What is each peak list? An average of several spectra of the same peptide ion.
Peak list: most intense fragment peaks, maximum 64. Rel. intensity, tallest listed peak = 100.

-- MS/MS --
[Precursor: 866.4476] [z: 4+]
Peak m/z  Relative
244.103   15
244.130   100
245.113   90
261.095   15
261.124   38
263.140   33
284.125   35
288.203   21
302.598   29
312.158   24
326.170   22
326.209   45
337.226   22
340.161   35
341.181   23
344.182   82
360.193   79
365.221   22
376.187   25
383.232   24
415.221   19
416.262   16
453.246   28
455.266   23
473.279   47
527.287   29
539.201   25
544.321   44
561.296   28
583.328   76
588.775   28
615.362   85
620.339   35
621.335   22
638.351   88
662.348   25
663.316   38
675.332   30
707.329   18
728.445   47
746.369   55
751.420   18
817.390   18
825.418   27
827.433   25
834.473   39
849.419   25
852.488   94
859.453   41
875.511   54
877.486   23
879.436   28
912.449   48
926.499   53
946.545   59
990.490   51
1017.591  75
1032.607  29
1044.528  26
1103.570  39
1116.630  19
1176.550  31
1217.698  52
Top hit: LAMEAFEQGQAATTALNAANEITVAAFLAQQIR
Reliability: 0.90
Not ruled out: -
Theoretical neutral mass: 3461.7613 Da
Explained intensity: 31%
From protein: 1-deoxy-D-xylulose 5-phosphate reductoisomerase (dxr, P45568)
Residues: 320-352
Residues whose order the peaks leave open: L1-F6, E7-A11, A12-I22, T23-V24, I32-R33
Interpreted peaks:
* 244.13 = int. AAT
* 615.36 = y5
* 344.18 = int. EIT
* 1017.59 = y9
* 946.55 = y8
* 875.51 = y7
* 1217.70 = y11
* 728.45 = y6
* 544.32 = y4
* 663.32 = b6
* 1176.55 = b11
* 527.29 = y4-NH3
* 326.17 = int. EIT-H2O
* 288.20 = y2
* 416.26 = y3

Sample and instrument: This one is from Escherichia coli. Fragmentation: HCD.